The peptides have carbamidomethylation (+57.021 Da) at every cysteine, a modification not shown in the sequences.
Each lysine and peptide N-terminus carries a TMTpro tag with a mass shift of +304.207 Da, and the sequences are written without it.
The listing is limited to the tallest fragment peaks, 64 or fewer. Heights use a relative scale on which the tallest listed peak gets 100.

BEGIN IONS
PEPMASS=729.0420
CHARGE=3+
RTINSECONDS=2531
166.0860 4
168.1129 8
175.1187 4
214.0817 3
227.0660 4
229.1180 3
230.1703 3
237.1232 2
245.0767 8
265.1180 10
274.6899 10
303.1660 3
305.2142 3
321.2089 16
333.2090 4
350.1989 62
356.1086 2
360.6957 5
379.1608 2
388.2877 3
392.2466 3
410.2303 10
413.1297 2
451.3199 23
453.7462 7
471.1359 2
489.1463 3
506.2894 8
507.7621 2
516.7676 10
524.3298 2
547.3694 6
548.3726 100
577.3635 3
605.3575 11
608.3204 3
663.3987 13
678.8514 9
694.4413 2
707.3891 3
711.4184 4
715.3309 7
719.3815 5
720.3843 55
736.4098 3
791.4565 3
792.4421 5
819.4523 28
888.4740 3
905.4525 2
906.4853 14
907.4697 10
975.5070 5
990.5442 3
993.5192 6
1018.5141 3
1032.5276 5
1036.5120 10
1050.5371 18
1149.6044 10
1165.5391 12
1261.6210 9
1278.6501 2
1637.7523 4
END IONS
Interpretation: SNVDVSSGVEDEDPK
Match confidence: confident
Alternatives: none found
Mods: only the fixed ones; Molecular formula: C79[13C]14H151N19[15N]4O36; Calculated mass: 2184.1043 Da; Error: -0.1 ppm; Matched intensity: 62%; Backbone bonds with an ion: 14 of 14; Observed mass: 2184.104 Da
Ion assignments:
227.0660 → internal ED-H2O
229.1180 → internal VE
245.0767 → internal ED
274.6899 → y2^2
305.2142 → whole tag
392.2466 → b1
451.3199 → y1
489.1463 → internal EDED
506.2894 → b2
548.3726 → y2
577.3635 → a3
605.3575 → b3
663.3987 → y3
720.3843 → b4
791.4565 → a5
792.4421 → y4
819.4523 → b5
888.4740 → b6-H2O
906.4853 → b6
907.4697 → y5
975.5070 → b7-H2O
993.5192 → b7
1032.5276 → b8-H2O
1036.5120 → y6
1050.5371 → b8
1149.6044 → b9
1261.6210 → b10-NH3
1278.6501 → b10
1637.7523 → b13

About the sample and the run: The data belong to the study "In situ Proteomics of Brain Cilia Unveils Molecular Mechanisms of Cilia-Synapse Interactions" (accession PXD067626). The sample was obtained from Mus musculus. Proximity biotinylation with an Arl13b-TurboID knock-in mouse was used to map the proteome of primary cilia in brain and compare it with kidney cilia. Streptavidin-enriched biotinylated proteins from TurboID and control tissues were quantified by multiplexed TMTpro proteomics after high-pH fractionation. Conditions of this sample: extract: streptavidin-enriched biotinylated proteins; fraction: fraction 1. Peptides were produced with trypsin as the protease. The spectra were recorded with HCD fragmentation.